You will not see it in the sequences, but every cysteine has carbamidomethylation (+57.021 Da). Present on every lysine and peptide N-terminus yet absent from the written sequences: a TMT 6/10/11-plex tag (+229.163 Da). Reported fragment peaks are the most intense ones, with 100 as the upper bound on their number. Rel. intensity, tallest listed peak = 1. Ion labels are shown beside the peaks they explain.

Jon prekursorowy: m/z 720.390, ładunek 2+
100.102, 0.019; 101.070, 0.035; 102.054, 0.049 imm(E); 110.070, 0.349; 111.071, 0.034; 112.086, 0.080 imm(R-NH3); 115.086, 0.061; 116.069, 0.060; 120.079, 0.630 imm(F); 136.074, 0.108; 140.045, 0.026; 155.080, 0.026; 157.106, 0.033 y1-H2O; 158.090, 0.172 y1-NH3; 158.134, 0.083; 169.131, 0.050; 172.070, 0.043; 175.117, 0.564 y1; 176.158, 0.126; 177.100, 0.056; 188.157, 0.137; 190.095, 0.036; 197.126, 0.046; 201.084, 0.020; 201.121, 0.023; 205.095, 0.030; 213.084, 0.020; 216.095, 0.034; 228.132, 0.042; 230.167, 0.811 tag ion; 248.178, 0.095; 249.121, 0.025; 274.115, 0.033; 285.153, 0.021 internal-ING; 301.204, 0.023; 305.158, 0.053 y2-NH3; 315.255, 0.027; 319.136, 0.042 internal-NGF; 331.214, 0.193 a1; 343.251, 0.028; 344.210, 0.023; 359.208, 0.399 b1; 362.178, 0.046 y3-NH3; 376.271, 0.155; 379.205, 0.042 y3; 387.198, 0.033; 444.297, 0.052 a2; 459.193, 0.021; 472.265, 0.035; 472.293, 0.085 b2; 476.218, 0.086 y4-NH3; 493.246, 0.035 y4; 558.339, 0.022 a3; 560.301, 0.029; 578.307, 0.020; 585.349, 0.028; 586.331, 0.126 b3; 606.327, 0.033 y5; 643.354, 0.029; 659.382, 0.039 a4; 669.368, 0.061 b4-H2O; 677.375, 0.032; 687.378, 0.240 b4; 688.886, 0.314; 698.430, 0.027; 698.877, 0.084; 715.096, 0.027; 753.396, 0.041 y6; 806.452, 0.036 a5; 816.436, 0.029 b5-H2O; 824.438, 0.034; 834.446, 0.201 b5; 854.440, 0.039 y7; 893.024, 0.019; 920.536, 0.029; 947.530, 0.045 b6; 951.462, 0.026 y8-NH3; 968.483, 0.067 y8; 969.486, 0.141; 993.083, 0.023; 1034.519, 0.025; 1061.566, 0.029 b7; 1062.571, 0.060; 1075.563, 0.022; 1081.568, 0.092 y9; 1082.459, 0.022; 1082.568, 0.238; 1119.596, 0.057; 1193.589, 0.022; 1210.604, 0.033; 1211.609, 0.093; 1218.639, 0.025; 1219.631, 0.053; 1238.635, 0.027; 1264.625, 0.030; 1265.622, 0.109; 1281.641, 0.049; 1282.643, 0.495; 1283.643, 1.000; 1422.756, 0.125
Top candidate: EINTFINGFR
How sure: very high, 99%
PTMs: only the fixed ones | Molecular formula: C63[13C]4H103N16[15N]O18 | Bonds covered: 8 of 9 | From protein: VPS9 domain-containing protein (NEMVEDRAFT_v1g183502, A7RYR0)

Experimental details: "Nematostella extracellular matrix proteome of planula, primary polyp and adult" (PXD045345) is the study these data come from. Sampled organism(s): Nematostella vectensis. Sample conditions: material: decellularized mesoglea (extracellular matrix). Digestion enzyme: trypsin. What were the spectra measured on? Q Exactive.